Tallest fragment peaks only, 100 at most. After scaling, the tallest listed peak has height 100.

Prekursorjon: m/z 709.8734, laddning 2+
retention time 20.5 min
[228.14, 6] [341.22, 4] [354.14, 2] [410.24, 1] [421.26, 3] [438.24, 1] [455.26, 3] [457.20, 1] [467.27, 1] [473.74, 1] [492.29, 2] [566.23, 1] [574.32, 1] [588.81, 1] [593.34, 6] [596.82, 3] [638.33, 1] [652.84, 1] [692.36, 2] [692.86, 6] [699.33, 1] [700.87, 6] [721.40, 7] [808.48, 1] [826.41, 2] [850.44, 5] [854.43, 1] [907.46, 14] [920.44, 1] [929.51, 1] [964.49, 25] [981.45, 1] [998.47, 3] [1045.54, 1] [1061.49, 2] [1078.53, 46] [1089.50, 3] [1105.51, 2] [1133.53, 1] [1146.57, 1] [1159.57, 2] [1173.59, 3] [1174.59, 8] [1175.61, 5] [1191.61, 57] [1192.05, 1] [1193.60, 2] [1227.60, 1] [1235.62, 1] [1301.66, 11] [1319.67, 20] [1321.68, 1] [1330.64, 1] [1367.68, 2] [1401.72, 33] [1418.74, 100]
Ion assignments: 421.26 = y3 +FVR; 492.29 = y4 +A; 593.34 = y5 +T; 721.40 = y6 +Q; 850.44 = y7 +E; 907.46 = y8 +G; 964.49 = y9 +G; 1078.53 = y10 +N; 1191.61 = y11 +L; 1319.67 = y12 +Q; 228.14 = b2 +VQ; 341.22 = b3 +L; 455.26 = b4 +N; 826.41 = b8; 473.74 = y9-H2O++; 1173.59 = y11-H2O; 1174.59 = y11-NH3; 1301.66 = y12-H2O; 1227.60 = b12-NH3; 700.87 = prec-H2O++; 1418.74 = prec
Peptide candidates:
#1 VQLNGGEQTAFVR, probability 99%
Modifications: none | Elemental formula: C61H99N19O20 | Calculated monoisotopic mass: 1417.7314 Da | Precursor mass error: +0.6 ppm | Share of listed intensity explained: 78% | Bonds covered: 10 of 12 | Measured neutral mass: 1417.732 Da | Order not shown by the fragments: F11-R13

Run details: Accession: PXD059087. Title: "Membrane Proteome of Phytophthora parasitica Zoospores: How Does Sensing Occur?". The origin of the sample is Phytophthora nicotianae. The sample: material: zoospore flagella membrane fraction; time: zoospore stage; medium: V8 liquid medium, then 2% water agar for 7 days, zoospores released in water; extract: membrane-enriched (Mem-PER), SDS-PAGE gel band in-gel tryptic digest. Enzymatic digestion was performed using trypsin. MS/MS acquired on timsTOF Pro.